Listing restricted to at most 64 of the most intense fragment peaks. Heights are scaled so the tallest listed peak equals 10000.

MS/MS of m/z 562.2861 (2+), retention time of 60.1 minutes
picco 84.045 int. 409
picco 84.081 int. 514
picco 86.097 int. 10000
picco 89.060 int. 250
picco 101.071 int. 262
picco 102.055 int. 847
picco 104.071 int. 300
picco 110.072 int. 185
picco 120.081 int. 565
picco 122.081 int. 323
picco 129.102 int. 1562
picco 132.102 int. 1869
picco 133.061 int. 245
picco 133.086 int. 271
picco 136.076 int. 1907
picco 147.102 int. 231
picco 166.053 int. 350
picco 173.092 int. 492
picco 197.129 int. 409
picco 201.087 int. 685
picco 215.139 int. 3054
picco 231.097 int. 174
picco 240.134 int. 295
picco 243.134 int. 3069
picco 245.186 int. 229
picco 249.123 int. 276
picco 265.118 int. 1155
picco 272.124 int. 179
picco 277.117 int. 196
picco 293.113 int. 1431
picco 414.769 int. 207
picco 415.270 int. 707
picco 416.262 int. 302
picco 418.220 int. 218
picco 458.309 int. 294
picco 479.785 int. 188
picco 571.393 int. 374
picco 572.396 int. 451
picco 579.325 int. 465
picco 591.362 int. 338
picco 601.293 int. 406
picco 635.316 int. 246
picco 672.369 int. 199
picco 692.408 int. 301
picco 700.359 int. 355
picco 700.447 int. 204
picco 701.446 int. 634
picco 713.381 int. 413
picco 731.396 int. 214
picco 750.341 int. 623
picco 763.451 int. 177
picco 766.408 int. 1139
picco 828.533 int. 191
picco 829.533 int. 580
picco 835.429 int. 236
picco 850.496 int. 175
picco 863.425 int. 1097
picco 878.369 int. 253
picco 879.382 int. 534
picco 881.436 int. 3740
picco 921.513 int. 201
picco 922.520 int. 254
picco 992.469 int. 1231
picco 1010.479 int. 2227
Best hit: IEDSRVYEL [0.99]
Modifications: none
Elemental formula: C49H78N12O18
Precursor error: +1.7 ppm
Backbone bonds with an ion: 7 of 8
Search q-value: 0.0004
Protein: Microprocessor complex subunit DGCR8 (DGCR8, Q8WYQ5)
Organism: Homo sapiens
Residues whose order the peaks leave open: S4-R5
Explained peaks: [(84.05, "E-H2O immonium"), (86.10, "L/I immonium"), (102.06, "E immonium"), (132.10, "y1"), (136.08, "Y immonium"), (215.14, "a2"), (243.13, "b2"), (265.12, "YE-CO internal"), (293.11, "YE internal"), (601.29, "b5"), (672.37, "a6"), (700.36, "b6"), (766.41, "y6"), (835.43, "a7"), (863.43, "b7"), (881.44, "y7"), (992.47, "b8"), (1010.48, "y8")]

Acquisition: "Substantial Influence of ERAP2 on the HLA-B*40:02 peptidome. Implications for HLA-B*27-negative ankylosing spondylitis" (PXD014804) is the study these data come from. The sample was sourced from Homo sapiens. Recorded for this sample: strain: HMy2.C1R transfected with HLA-B*40:02; material: B lymphoblastoid cells; extract: HLA class I-bound peptides (W6/32 immunoaffinity, acid elution). Digestion enzyme: none used. Mass spectrometer: Q Exactive. Fragmentation method: HCD.